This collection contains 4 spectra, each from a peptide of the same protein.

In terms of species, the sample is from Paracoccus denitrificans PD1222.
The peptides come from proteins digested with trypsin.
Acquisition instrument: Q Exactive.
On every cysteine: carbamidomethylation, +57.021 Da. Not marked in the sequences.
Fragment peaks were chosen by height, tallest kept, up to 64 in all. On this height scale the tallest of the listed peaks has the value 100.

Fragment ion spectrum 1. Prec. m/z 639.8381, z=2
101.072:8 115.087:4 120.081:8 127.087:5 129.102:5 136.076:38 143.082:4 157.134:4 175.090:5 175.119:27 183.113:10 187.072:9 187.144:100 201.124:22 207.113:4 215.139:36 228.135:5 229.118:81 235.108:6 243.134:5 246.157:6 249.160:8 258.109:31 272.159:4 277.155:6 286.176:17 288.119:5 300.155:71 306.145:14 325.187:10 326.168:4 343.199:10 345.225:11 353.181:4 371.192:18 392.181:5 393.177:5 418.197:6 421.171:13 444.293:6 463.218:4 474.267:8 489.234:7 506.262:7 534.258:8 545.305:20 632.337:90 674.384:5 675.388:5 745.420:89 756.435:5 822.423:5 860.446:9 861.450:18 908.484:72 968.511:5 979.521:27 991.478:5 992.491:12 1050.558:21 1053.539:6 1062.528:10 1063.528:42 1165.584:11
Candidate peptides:
* LDAAYLSAEVAR | 0.99
Assigned peaks:
175.119,y1 +R
246.157,y2 +A
345.225,y3 +V
474.267,y4 +E
545.305,y5 +A
632.337,y6 +S
745.420,y7 +L
908.484,y8 +Y
979.521,y9 +A
1050.558,y10 +A
1165.584,y11 +D
229.118,b2 +LD
300.155,b3 +A
371.192,b4 +A
534.258,b5 +Y
353.181,b4-H2O
201.124,a2
272.159,a3
343.199,a4
506.262,a5
115.087,internal-AA-CO
143.082,internal-AA
187.072,internal-DA
207.113,internal-AY-CO
235.108,internal-AY
249.160,internal-YL-CO
258.109,internal-DAA
277.155,internal-YL
288.119,internal-SAE
306.145,internal-AAY
421.171,internal-DAAY
136.076,imm. Y

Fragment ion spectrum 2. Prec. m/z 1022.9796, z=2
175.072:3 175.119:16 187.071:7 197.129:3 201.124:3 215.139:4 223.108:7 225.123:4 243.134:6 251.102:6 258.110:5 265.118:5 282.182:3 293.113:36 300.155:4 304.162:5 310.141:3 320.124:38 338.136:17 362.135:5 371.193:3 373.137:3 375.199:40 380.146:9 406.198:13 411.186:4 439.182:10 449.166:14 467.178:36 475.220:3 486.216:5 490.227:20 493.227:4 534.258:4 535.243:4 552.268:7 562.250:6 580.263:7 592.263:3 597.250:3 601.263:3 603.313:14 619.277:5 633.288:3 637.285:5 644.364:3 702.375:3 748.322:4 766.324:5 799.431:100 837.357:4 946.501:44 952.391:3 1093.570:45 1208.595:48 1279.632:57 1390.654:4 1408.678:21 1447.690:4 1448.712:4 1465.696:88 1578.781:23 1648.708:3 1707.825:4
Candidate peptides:
* SSYELGEADFFPVLDAER | 0.99
Assigned peaks:
175.119,y1 +R
304.162,y2 +E
375.199,y3 +A
490.227,y4 +D
603.313,y5 +L
702.375,y6 +V
799.431,y7 +P
946.501,y8 +F
1093.570,y9 +F
1208.595,y10 +D
1279.632,y11 +A
1408.678,y12 +E
1465.696,y13 +G
1578.781,y14 +L
1707.825,y15 +E
175.072,b2 +SS
338.136,b3 +Y
467.178,b4 +E
580.263,b5 +L
637.285,b6 +G
766.324,b7 +E
837.357,b8 +A
952.391,b9 +D
1390.654,y12-H2O
1447.690,y13-H2O
320.124,b3-H2O
449.166,b4-H2O
562.250,b5-H2O
619.277,b6-H2O
748.322,b7-H2O
310.141,a3
439.182,a4
552.268,a5
187.071,internal-GE
197.129,internal-PV
215.139,internal-EL-CO
223.108,internal-SY-CO
225.123,internal-EL-H2O
243.134,internal-EL
251.102,internal-SY
258.110,internal-GEA
265.118,internal-YE-CO
293.113,internal-YE
300.155,internal-ELG
362.135,internal-SYE-H2O
371.193,internal-LGEA
373.137,internal-GEAD
380.146,internal-SYE
406.198,internal-YEL
493.227,internal-SYEL

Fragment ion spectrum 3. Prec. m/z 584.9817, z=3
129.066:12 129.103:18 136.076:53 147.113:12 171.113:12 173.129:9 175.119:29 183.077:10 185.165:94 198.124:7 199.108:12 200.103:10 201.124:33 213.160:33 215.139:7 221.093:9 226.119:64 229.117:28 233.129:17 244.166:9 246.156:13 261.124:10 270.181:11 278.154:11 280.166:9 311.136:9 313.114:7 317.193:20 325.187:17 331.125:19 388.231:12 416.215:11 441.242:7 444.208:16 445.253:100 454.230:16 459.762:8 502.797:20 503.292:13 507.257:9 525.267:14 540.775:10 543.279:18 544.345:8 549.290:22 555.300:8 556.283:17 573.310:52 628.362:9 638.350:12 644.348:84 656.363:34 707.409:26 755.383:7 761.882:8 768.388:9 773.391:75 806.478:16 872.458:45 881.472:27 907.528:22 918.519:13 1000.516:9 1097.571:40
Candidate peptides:
* LVGASDLPQVEAQGAAAR | 0.99
Assigned peaks:
175.119,y1 +R
246.156,y2 +A
317.193,y3 +A
388.231,y4 +A
445.253,y5 +G
573.310,y6 +Q
644.348,y7 +A
773.391,y8 +E
872.458,y9 +V
1000.516,y10 +Q
1097.571,y11 +P
549.290,y11^2
213.160,b2 +LV
270.181,b3 +G
543.279,b6 +ASD
656.363,b7 +L
881.472,b9 +PQ
556.283,y6-NH3
755.383,y8-H2O
540.775,y11-NH3^2
761.882,y16-H2O^2
525.267,b6-H2O
638.350,b7-H2O
185.165,a2
129.066,internal-GA
198.124,internal-PQ-CO
200.103,internal-AQ
201.124,internal-DL-CO
226.119,internal-PQ
229.117,internal-DL
325.187,internal-PQV
331.125,internal-GASD
454.230,internal-DLPQ

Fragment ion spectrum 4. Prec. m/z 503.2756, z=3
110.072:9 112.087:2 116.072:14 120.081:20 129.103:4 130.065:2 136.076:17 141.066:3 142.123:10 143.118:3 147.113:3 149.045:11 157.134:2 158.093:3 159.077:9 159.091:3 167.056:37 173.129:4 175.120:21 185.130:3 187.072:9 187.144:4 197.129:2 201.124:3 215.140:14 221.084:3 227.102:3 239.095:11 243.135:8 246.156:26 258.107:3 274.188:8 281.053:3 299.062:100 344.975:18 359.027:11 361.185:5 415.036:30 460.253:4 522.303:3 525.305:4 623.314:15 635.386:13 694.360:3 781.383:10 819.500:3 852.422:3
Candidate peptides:
* LTVASAIASAYVDAR | 0.99
Assigned peaks:
175.120,y1 +R
246.156,y2 +A
361.185,y3 +D
460.253,y4 +V
623.314,y5 +Y
694.360,y6 +A
781.383,y7 +S
852.422,y8 +A
215.140,b2 +LT
158.093,y1-NH3
197.129,b2-H2O
525.305,b6-H2O
187.144,a2
112.087,imm. R-NH3
136.076,imm. Y

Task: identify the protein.
RND efflux system, outer membrane lipoprotein, NodT family (Pden_2943, A1B683).

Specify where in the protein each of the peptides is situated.
LVGASDLPQVEAQGAAAR (94-111), LDAAYLSAEVAR (149-160), LTVASAIASAYVDAR (161-175), SSYELGEADFFPVLDAER (406-423).

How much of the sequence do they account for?
Sequence coverage: 63/482 residues, 13%.